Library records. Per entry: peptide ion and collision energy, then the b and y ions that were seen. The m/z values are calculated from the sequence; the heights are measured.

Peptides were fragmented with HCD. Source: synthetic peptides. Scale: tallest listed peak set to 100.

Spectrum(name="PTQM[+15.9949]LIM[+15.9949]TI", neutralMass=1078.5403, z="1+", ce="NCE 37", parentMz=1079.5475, ms2=[(199.108, 13, "b2"), (327.166, 83, "b3"), (380.185, 5, "y3"), (474.202, 100, "b4"), (587.286, 29, "b5"), (700.370, 5, "b6")])

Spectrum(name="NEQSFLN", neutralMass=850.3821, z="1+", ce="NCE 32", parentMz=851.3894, ms2=[(133.061, 14, "y1"), (244.093, 87, "b2"), (246.145, 26, "y2"), (372.151, 100, "b3"), (393.213, 5, "y3"), (459.183, 49, "b4"), (480.245, 5, "y4"), (606.252, 9, "b5"), (608.304, 8, "y5")])

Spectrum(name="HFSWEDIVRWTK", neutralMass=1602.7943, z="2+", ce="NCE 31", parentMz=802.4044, ms2=[(147.113, 3, "y1"), (248.160, 3, "y2"), (285.135, 100, "b2"), (372.167, 11, "b3"), (434.240, 5, "y3"), (558.246, 4, "b4"), (585.788, 3, "b9^2"), (590.341, 7, "y4"), (616.825, 3, "y9^2"), (660.341, 4, "y10^2"), (678.828, 3, "b10^2"), (687.289, 4, "b5"), (689.409, 5, "y5"), (729.352, 8, "b11^2"), (733.875, 12, "y11^2"), (915.400, 3, "b7"), (917.520, 12, "y7"), (1014.468, 3, "b8"), (1046.563, 12, "y8"), (1170.569, 1, "b9"), (1232.642, 15, "y9"), (1319.674, 68, "y10"), (1466.743, 19, "y11")])

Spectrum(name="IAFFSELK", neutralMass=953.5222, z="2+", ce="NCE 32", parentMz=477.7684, ms2=[(147.113, 11, "y1"), (185.128, 53, "b2"), (260.197, 32, "y2"), (332.197, 4, "b3"), (385.708, 3, "y6^2"), (389.239, 7, "y3"), (476.271, 43, "y4"), (623.340, 50, "y5"), (695.340, 2, "b6"), (770.408, 100, "y6"), (841.445, 75, "y7")])

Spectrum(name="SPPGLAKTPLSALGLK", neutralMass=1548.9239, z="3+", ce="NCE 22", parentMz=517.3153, ms2=[(185.092, 19, "b2"), (282.145, 1, "b3"), (376.719, 1, "b8^2"), (399.758, 6, "y8^2"), (450.282, 3, "y9^2"), (481.787, 1, "b10^2"), (549.848, 2, "y11^2"), (588.372, 2, "y6"), (606.390, 1, "y12^2"), (634.900, 6, "y13^2"), (651.382, 1, "b7"), (683.427, 100, "y14^2"), (752.430, 2, "b8"), (798.508, 4, "y8")])

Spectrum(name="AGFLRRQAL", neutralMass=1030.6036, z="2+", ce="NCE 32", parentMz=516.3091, ms2=[(132.102, 50, "y1"), (276.134, 50, "b3"), (351.214, 100, "b6^2"), (487.299, 50, "y4")])